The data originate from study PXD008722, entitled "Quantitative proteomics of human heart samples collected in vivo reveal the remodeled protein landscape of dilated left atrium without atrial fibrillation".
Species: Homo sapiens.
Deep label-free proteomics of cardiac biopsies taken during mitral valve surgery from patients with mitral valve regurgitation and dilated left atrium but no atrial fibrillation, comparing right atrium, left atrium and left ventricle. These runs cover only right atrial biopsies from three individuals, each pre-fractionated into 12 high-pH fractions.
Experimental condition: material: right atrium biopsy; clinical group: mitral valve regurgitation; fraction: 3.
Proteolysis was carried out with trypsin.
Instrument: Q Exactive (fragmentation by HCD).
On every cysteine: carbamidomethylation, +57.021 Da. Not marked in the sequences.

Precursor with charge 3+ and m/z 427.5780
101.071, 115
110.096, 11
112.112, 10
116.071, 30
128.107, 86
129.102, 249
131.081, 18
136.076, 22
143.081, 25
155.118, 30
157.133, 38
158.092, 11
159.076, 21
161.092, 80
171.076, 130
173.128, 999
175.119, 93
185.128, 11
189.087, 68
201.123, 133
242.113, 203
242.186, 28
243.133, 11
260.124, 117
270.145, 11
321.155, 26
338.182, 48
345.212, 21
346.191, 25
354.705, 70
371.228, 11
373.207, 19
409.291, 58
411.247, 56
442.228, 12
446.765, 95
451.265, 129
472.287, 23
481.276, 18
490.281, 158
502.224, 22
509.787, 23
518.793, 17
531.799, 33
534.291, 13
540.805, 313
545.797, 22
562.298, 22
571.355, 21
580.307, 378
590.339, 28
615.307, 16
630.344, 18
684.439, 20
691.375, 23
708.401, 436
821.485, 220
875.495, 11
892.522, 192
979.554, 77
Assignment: TVTSALKELYR
Match confidence: confident, 99%
Mods: none
Mass error: -1.1 ppm
Protein match: EH domain-containing protein 2 (EHD2, Q9NZN4)
Protein positions: 20-30
Stretches of unproven order: none
Peak annotations:
131.081 int(SA-CO)
136.076 Imm-Y
157.133 int(AL-CO)
158.092 y1-NH3
159.076 int(SA)
161.092 int(TS-CO)
171.076 int(TS-H2O)
173.128 a2
175.119 y1
185.128 int(AL)
189.087 int(TS)
201.123 b2
242.113 int(TSA-H2O)
242.186 int(LK)
243.133 int(EL)
260.124 int(TSA)
321.155 y2-NH3
338.182 y2
346.191 y5-NH3²⁺
354.705 y5²⁺
371.228 int(LKE)
373.207 int(TSAL)
411.247 y6²⁺
442.228 b5-H2O
446.765 y7²⁺
451.265 y3
481.276 y8-H2O²⁺
490.281 y8²⁺
531.799 y9-H2O²⁺
534.291 int(KELY)
540.805 y9²⁺
562.298 y4-H2O
580.307 y4
590.339 y10²⁺
691.375 y5-NH3
708.401 y5
821.485 y6
875.495 y7-NH3
892.522 y7
979.554 y8